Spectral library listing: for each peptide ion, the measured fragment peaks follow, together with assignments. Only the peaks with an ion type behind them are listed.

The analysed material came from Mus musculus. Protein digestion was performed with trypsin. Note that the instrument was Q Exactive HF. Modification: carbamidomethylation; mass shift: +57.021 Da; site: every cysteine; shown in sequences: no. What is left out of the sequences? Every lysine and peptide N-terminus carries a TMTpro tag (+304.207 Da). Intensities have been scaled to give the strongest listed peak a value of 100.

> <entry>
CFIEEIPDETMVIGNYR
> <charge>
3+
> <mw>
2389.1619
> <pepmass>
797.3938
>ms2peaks
ion 120.0810: 45 = imm(F)
ion 136.0757: 15 = imm(Y)
ion 158.0923: 8 = y1-NH3
ion 175.1189: 29 = y1
ion 183.1492: 8 = internal IP-CO
ion 185.0920: 19 = internal PD-CO
ion 211.1438: 7 = internal IP
ion 213.0869: 46 = internal PD
ion 215.1390: 5 = internal IE-CO
ion 231.0972: 5 = internal ET
ion 241.0819: 10 = internal EE-H2O
ion 243.1338: 7 = internal IE
ion 259.0922: 17 = internal EE
ion 305.2139: 23 = cleaved tag
ion 321.1554: 8 = y2-NH3
ion 328.1137: 5 = internal DET-H2O
ion 338.1818: 10 = y2
ion 342.1292: 30 = internal PDE
ion 346.1236: 7 = internal DET
ion 435.1989: 4 = y3-NH3
ion 437.2504: 9 = a1
ion 443.1774: 16 = internal PDET
ion 452.2253: 5 = y3
ion 465.2449: 61 = b1
ion 509.2468: 32 = y4
ion 574.2183: 11 = internal PDETM
ion 584.3182: 14 = a2
ion 612.3136: 89 = b2
ion 622.3308: 38 = y5
ion 673.2859: 9 = internal PDETMV
ion 697.4029: 13 = a3
ion 721.3992: 34 = y6
ion 725.3976: 56 = b3
ion 826.4446: 6 = a4
ion 852.4398: 24 = y7
ion 854.4406: 67 = b4
ion 953.4857: 23 = y8
ion 955.4882: 20 = a5
ion 983.4824: 100 = b5
ion 1064.5148: 6 = y9-H2O
ion 1068.5690: 5 = a6
ion 1082.5297: 29 = y9
ion 1096.5657: 24 = b6
ion 1197.5564: 19 = y10
ion 1277.5931: 5 = y11-NH3
ion 1294.6088: 94 = y11
$$$$
Certainty: very high

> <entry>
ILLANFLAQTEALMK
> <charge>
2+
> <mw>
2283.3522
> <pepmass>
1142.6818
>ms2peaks
ion 120.0810: 7 = imm(F)
ion 186.0873: 2 = internal AN
ion 200.1028: 1 = internal AQ
ion 212.1028: 2 = internal QT-H2O
ion 230.1135: 1 = internal QT
ion 231.0974: 2 = internal TE
ion 234.1234: 2 = internal NF-CO
ion 261.1596: 2 = internal FL
ion 262.1184: 2 = internal NF
ion 283.1395: 2 = internal AQT-H2O
ion 299.1710: 2 = internal LAN
ion 301.1499: 2 = internal AQT
ion 302.1343: 3 = internal TEA
ion 305.2140: 35 = cleaved tag
ion 333.1552: 4 = internal ANF
ion 375.2021: 3 = internal NFL
ion 390.3031: 42 = a1
ion 415.2185: 2 = internal TEAL
ion 418.2981: 100 = b1
ion 430.1925: 2 = internal AQTE
ion 446.2393: 5 = internal LANF
ion 451.3196: 50 = y1
ion 503.3874: 6 = a2
ion 531.3824: 77 = b2
ion 582.3603: 38 = y2
ion 616.4714: 8 = a3
ion 644.4666: 55 = b3
ion 687.5095: 2 = a4
ion 695.4450: 22 = y3
ion 715.5037: 36 = b4
ion 766.4817: 21 = y4
ion 801.5514: 5 = a5
ion 829.5468: 39 = b5
ion 877.5135: 2 = y5-H2O
ion 895.5241: 11 = y5
ion 948.6196: 12 = a6
ion 976.6149: 36 = b6
ion 996.5719: 16 = y6
ion 1061.7046: 3 = a7
ion 1072.6735: 2 = b7-NH3
ion 1089.6985: 23 = b7
ion 1106.6191: 2 = y7-H2O
ion 1107.6051: 4 = y7-NH3
ion 1124.6298: 7 = y7
ion 1160.7360: 15 = b8
ion 1177.6580: 2 = y8-H2O
ion 1195.6674: 13 = y8
ion 1288.7958: 6 = b9
ion 1308.7522: 6 = y9
ion 1389.8387: 2 = b10
ion 1455.8158: 3 = y10
ion 1501.8716: 2 = b11-NH3
ion 1518.8867: 2 = b11
ion 1519.8854: 3 = b11 13C
ion 1569.8617: 3 = y11
ion 1589.9225: 3 = b12
ion 1590.9249: 3 = b12 13C
ion 1640.9021: 3 = y12
ion 1703.0081: 1 = b13
ion 1704.0084: 2 = b13 13C
ion 1753.9893: 1 = y13
ion 1867.0654: 2 = y14
$$$$
Certainty: very high

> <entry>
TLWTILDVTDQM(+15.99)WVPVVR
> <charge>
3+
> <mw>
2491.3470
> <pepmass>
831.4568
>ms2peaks
ion 158.0924: 5 = y1-NH3
ion 159.0917: 22 = imm(W)
ion 169.1335: 11 = internal VP-CO
ion 173.1285: 5 = internal VT-CO
ion 175.1190: 39 = y1
ion 183.1127: 5 = internal VT-H2O
ion 187.1076: 4 = internal DV-CO
ion 187.1441: 7 = internal TI-CO
ion 197.1285: 15 = internal VP
ion 199.1803: 3 = internal IL-CO
ion 201.1234: 10 = internal VT
ion 215.1026: 3 = internal DV
ion 215.1390: 6 = internal TI
ion 217.0817: 4 = internal TD
ion 227.1753: 4 = internal IL
ion 229.1183: 6 = internal LD
ion 244.0926: 5 = internal DQ
ion 257.1606: 8 = y2-NH3
ion 274.1872: 8 = y2
ion 296.1964: 6 = internal VPV
ion 298.1394: 3 = internal DVT-H2O
ion 305.2141: 22 = cleaved tag
ion 316.1501: 3 = internal DVT
ion 327.1300: 4 = internal TDQ-H2O
ion 342.2018: 5 = internal ILD
ion 345.1405: 6 = internal TDQ
ion 406.2617: 21 = b1
ion 453.2821: 14 = y4-NH3
ion 470.3084: 100 = y4
ion 491.3512: 3 = a2
ion 519.3461: 29 = b2
ion 569.3771: 16 = y5
ion 677.4279: 5 = a3
ion 705.4255: 28 = b3
ion 755.4570: 22 = y6
ion 778.4753: 3 = a4
ion 788.4628: 39 = b4-H2O
ion 806.4735: 52 = b4
ion 825.4460: 7 = precursor-H2O+++
ion 838.4942: 12 = y7-CH4SO
ion 891.5608: 3 = a5
ion 901.5474: 8 = b5-H2O
ion 902.4902: 4 = y7
ion 919.5574: 21 = b5
ion 966.5521: 15 = y8-CH4SO
ion 1030.5499: 3 = y8
ion 1032.6411: 8 = b6
ion 1081.5792: 11 = y9-CH4SO
ion 1147.6689: 24 = b7
ion 1182.6260: 15 = y10-CH4SO
ion 1246.6267: 3 = y10
ion 1246.7333: 4 = b8
ion 1281.6932: 6 = y11-CH4SO
ion 1396.7213: 8 = y12-CH4SO
ion 1509.8010: 4 = y13-CH4SO
$$$$
Certainty: very high

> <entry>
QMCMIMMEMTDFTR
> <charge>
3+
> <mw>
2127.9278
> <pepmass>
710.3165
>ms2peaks
ion 120.0811: 58 = imm(F)
ion 158.0926: 13 = y1-NH3
ion 175.1190: 47 = y1
ion 217.0821: 6 = internal TD
ion 233.0956: 12 = internal MT
ion 235.0933: 12 = internal MM-CO
ion 249.1234: 8 = internal FT
ion 259.1401: 12 = y2-NH3
ion 261.0904: 19 = internal ME
ion 263.0885: 6 = internal MM
ion 276.1667: 10 = y2
ion 305.2142: 50 = cleaved tag
ion 392.1310: 13 = internal MME
ion 405.2779: 8 = a1
ion 406.2081: 8 = y3-NH3
ion 423.2351: 53 = y3
ion 433.2730: 77 = b1
ion 536.3196: 7 = a2
ion 538.2622: 16 = y4
ion 564.3137: 52 = b2
ion 639.3099: 26 = y5
ion 696.3500: 23 = a3
ion 724.3450: 100 = b3
ion 770.3506: 39 = y6
ion 827.3907: 20 = a4
ion 855.3854: 95 = b4
ion 899.3932: 32 = y7
ion 940.4744: 7 = a5
ion 968.4689: 29 = b5
ion 1030.4338: 36 = y8
ion 1099.5101: 8 = b6
ion 1161.4742: 37 = y9
ion 1274.5614: 8 = y10
$$$$
Certainty: very high